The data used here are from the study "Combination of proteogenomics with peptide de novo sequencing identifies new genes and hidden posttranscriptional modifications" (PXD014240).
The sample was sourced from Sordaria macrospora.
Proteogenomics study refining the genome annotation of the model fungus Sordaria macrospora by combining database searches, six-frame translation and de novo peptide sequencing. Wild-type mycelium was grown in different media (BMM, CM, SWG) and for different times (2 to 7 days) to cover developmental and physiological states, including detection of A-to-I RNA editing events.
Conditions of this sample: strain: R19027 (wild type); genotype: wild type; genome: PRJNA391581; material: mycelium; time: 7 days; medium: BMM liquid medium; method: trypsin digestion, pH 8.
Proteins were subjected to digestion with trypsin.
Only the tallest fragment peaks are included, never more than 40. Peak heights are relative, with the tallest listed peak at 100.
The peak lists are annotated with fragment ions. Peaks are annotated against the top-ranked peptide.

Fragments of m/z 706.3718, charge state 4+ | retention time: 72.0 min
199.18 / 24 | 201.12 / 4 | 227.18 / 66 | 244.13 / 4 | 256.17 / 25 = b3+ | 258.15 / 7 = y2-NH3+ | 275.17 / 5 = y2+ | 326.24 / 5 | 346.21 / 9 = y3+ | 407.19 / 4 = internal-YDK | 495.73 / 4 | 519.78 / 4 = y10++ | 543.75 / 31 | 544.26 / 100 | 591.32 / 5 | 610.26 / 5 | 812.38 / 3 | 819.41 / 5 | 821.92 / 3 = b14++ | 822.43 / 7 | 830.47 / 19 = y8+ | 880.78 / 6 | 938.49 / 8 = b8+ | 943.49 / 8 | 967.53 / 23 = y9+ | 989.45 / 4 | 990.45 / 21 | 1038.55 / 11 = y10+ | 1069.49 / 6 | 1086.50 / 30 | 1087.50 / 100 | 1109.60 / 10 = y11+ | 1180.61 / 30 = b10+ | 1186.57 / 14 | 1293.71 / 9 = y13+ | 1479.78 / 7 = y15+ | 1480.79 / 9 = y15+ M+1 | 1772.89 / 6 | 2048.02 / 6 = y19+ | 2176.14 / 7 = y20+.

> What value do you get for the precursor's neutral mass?
(m/z − 1.00728) × 4 = 2821.458 Da.

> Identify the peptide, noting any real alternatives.
LAALYDKYLEYADIAAAHGQLSVAQK
Conf.: confident, 99%

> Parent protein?
Protein transport protein SEC31 (SMACR_06728, A0A8S8ZL78), residues 708 to 733.

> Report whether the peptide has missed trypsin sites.
1, after K7.

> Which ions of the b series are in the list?
b3, b8, b10 and b14.